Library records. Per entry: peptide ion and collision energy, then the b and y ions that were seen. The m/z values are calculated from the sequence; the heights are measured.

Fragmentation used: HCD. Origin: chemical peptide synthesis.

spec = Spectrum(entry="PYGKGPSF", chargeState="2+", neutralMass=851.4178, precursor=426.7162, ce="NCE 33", data=[(166.086,240,"y1"),(253.118,160,"y2"),(261.123,130,"b2"),(300.661,40,"b6++"),(318.145,60,"b3"),(344.177,30,"b7++"),(350.171,410,"y3"),(407.193,540,"y4"),(446.240,70,"b4"),(503.261,100,"b5"),(535.287,340,"y5"),(592.309,900,"y6"),(687.346,30,"b7"),(755.372,1000,"y7")])

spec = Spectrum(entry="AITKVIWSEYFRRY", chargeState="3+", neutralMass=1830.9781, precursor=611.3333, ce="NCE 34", data=[(182.081,50,"y1"),(185.128,260,"b2"),(286.176,50,"b3"),(321.180,20,"y4++"),(338.182,30,"y2"),(402.711,70,"y5++"),(510.749,40,"y7++"),(513.340,50,"b5"),(603.788,220,"y8++"),(660.330,560,"y9++"),(709.864,940,"y10++"),(773.912,390,"y11++"),(804.415,30,"y5"),(824.436,1000,"y12++"),(880.978,40,"y13++"),(1020.490,20,"y7"),(1206.569,20,"y8")])

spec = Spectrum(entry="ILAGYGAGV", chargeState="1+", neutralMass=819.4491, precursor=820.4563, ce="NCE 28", data=[(118.086,39,"y1"),(175.108,351,"y2"),(227.175,624,"b2"),(246.145,351,"y3"),(298.213,260,"b3"),(303.166,636,"y4"),(355.234,675,"b4"),(466.230,1000,"y5"),(518.297,532,"b5"),(523.251,792,"y6"),(575.319,493,"b6"),(594.288,961,"y7"),(646.356,532,"b7"),(703.377,208,"b8"),(707.372,156,"y8")])

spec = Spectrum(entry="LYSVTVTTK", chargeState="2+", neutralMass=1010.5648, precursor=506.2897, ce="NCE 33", data=[(147.113,60,"y1"),(248.160,110,"y2"),(277.155,150,"b2"),(349.208,300,"y3"),(364.187,40,"b3"),(448.277,100,"y4"),(549.324,250,"y5"),(648.393,130,"y6"),(735.425,1000,"y7"),(898.488,230,"y8")])

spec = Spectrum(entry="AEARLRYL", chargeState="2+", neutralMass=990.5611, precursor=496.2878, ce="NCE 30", data=[(132.102,32,"y1"),(201.087,97,"b2"),(272.124,11,"b3"),(295.165,43,"y2"),(349.209,97,"b6++"),(396.248,1000,"y6++"),(428.225,11,"b4"),(430.741,43,"b7++"),(451.266,32,"y3"),(564.350,75,"y4")])

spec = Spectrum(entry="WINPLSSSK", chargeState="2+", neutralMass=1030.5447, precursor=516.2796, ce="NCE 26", data=[(147.113,10,"y1"),(234.145,10,"y2"),(300.171,220,"b2"),(321.177,20,"y3"),(366.698,20,"y7++"),(408.209,50,"y4"),(414.214,100,"b3"),(521.293,20,"y5"),(618.346,410,"y6"),(732.389,1000,"y7"),(845.473,180,"y8")])

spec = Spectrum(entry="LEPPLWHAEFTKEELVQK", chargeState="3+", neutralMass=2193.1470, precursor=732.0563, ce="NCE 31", data=[(147.113,182,"y1"),(243.134,473,"b2"),(275.171,200,"y2"),(374.240,127,"y3"),(437.256,36,"y7++"),(487.324,91,"y4"),(561.314,91,"y9++"),(616.366,55,"y5"),(661.332,73,"b11++"),(729.883,164,"y12++"),(789.901,200,"b13++"),(822.923,182,"y13++"),(873.504,109,"y7"),(879.465,73,"y14++"),(927.991,455,"y15++"),(974.552,36,"y8"),(976.517,1000,"y16++"),(1321.700,55,"y11")])

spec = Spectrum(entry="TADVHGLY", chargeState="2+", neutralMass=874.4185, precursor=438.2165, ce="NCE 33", data=[(173.092,610,"b2"),(182.081,1000,"y1"),(288.119,190,"b3"),(291.138,130,"b6++"),(295.165,110,"y2"),(489.246,850,"y4"),(524.246,70,"b5"),(581.268,370,"b6"),(588.314,290,"y5"),(694.352,110,"b7"),(703.341,570,"y6"),(774.378,360,"y7")])

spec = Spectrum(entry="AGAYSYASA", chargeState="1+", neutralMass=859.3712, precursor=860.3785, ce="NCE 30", data=[(129.066,133,"b2"),(177.087,433,"y2"),(200.103,967,"b3"),(248.124,367,"y3"),(363.166,633,"b4"),(411.187,200,"y4"),(450.198,1000,"b5"),(498.219,100,"y5"),(613.262,500,"b6"),(684.299,233,"b7"),(771.331,100,"b8")])